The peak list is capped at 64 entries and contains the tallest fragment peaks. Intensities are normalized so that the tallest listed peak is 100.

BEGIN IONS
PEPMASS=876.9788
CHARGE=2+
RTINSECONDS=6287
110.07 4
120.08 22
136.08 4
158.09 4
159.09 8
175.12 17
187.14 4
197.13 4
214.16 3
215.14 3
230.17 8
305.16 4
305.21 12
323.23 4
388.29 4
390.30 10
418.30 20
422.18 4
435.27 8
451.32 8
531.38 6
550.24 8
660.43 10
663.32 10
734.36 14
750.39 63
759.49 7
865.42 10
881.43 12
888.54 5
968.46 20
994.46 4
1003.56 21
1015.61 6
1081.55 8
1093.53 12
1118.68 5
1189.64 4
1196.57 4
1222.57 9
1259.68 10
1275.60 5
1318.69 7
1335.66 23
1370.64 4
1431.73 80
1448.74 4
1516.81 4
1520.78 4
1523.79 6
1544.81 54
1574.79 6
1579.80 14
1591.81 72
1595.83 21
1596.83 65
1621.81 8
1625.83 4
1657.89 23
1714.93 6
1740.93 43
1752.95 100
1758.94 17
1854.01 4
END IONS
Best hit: [+304.2071]-IIEVEDWEIFR
Posterior probability: 99%
PTMs: a TMTpro tag on the N-terminus; Formula: C76[13C]7H126N16[15N]2O23; Calculated mass: 1751.9419 Da; Precursor mass error: +0.7 ppm; Share of listed intensity explained: 39%; Bonds covered: 9 of 10; Source protein: Excitatory amino acid transporter 3 (Slc1a1, P51907); Position in protein: 269-279; Species: Rattus norvegicus; Order not shown by the fragments: I9-F10
Annotated peaks: 120.08 (Imm-F), 158.09 (y1-NH3), 159.09 (Imm-W), 175.12 (y1), 305.16 (y2-NH3), 305.21 (intact tag), 390.30 (a1), 418.30 (b1), 435.27 (y3), 531.38 (b2), 660.43 (b3), 750.39 (y5), 759.49 (b4), 865.42 (y6), 888.54 (b5), 994.46 (y7), 1003.56 (b6), 1093.53 (y8), 1189.64 (b7), 1222.57 (y9), 1318.69 (b8), 1335.66 (y10), 1752.95 (precursor)

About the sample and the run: Sample species: Rattus norvegicus. Sample details: material: hippocampus; time: young adult (8 weeks old at start); tmt mix: ethanol gavage and water gavage rats; fraction: 1. Digestion enzyme: trypsin. Instrument used: Q Exactive HF.